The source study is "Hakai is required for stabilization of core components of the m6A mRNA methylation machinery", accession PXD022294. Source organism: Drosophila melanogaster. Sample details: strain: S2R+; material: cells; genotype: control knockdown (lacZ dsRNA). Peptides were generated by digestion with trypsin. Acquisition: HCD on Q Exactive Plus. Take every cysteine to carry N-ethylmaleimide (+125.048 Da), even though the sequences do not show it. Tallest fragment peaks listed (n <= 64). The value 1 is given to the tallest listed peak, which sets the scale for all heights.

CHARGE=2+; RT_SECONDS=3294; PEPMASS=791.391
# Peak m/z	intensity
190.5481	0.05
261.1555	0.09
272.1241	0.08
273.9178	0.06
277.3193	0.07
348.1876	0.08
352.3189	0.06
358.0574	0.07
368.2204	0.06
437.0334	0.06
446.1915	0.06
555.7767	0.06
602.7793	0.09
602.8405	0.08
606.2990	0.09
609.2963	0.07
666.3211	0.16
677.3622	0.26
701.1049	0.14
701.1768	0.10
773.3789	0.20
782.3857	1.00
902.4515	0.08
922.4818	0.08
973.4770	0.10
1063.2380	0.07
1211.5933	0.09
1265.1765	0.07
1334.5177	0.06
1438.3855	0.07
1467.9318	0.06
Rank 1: (+42.01)-ATGVTHAVHGNFSGGK
How sure: 85%
Alternatives: other, 15%
Protein: Splicing factor 3B subunit 3 (Sf3b3, Q9W0M7); Location: 11-26; Precursor neutral mass: 1580.767 Da; Stretches of unproven order: A1-G3, V8-H9, N11-F12, G14-K16
Annotated peaks: y3 (261.1555); b3 (272.1241); y4 (348.1876); y11++ (555.7767); y12++ (606.2990); b6 (609.2963); y7 (666.3211); p-H2O++ (782.3857); y9 (902.4515); b10 (973.4770); y12 (1211.5933)